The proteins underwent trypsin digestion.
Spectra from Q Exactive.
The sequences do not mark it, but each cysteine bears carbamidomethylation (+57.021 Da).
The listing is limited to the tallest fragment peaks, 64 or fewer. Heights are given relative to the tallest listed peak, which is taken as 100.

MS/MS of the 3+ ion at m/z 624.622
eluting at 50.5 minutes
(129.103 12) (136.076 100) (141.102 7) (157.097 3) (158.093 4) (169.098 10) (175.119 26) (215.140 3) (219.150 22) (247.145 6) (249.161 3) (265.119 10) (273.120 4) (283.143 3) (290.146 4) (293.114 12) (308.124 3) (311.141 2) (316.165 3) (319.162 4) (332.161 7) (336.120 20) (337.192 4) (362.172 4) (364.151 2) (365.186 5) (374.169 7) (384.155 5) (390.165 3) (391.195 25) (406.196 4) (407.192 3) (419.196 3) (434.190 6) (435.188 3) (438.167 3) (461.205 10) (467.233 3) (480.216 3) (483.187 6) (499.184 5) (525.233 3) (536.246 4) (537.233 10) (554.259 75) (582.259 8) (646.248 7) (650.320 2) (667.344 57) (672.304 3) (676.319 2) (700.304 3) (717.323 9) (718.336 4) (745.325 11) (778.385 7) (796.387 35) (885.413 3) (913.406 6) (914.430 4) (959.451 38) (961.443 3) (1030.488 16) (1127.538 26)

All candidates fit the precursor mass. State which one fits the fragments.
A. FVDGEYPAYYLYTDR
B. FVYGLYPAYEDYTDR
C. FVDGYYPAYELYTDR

C, namely FVDGYYPAYELYTDR. The counts of b and y ions that match are 8 for A, 6 for B and 15 for C.

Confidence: confident, 99%
Ion assignments: Imm-Y 136.076, int(PA-CO) 141.102, y1-NH3 158.093, int(PA) 169.098, y1 175.119, a2 219.150, b2 247.145, int(YT) 265.119, y2-NH3 273.120, y2 290.146, int(YE) 293.114, int(YPA) 332.161, int(DGY) 336.120, b3 362.172, int(AYE) 364.151, y3-NH3 374.169, int(GYY) 384.155, y3 391.195, int(YEL) 406.196, b4 419.196, int(VDGY) 435.188, int(PAYE) 461.205, int(DGYY) 499.184, y4-H2O 536.246, y4-NH3 537.233, y4 554.259, b5 582.259, y5-NH3 650.320, y5 667.344, a6 717.323, y11-H2O²⁺ 718.336, b6 745.325, y6 796.387, a8 885.413, b8 913.406, y7 959.451, y8 1030.488, y9 1127.538